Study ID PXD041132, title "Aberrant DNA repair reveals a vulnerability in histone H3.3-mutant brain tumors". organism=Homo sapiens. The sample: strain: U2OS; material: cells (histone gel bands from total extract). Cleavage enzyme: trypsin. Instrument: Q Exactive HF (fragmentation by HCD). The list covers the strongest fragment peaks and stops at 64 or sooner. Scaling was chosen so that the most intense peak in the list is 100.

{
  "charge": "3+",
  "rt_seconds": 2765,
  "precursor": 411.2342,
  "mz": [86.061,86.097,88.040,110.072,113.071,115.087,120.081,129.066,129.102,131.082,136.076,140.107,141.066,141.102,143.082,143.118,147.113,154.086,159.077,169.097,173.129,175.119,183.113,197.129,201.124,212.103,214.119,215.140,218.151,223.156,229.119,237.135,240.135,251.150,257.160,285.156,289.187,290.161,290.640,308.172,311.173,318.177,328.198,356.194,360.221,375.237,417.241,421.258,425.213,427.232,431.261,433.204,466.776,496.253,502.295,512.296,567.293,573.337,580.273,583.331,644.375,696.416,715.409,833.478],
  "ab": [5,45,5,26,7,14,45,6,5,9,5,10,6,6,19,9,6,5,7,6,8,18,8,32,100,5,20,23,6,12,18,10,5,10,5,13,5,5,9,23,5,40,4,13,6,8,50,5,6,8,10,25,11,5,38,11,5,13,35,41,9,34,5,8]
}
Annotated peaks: y1 +R = 175.119; y3 +SL = 375.237; y4 +H = 512.296; y5 +A = 583.331; y6 +I = 696.416; y7 +H = 833.478; y7++ = 417.241; y8++ +V = 466.776; y9++ +A = 502.295; b2 +DL = 229.119; a1 = 88.040; a2 = 201.124; int. HI-CO = 223.156; int. VH = 237.135; int. HI = 251.150; int. AVH = 308.172; int. LAVH = 421.258; immonium L/I = 86.097; immonium H = 110.072
Best match: DLAVHIAHSLR
Assignment confidence: secure, 99%
Modified residues: none | Elemental formula: C54H90N18O15 | Error: -2.1 ppm | Backbone bonds with an ion: 8 of 10 | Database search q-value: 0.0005 | Protein: Alanyl-tRNA editing protein Aarsd1 (AARSD1, Q9BTE6) | Observed mass: 1230.681 Da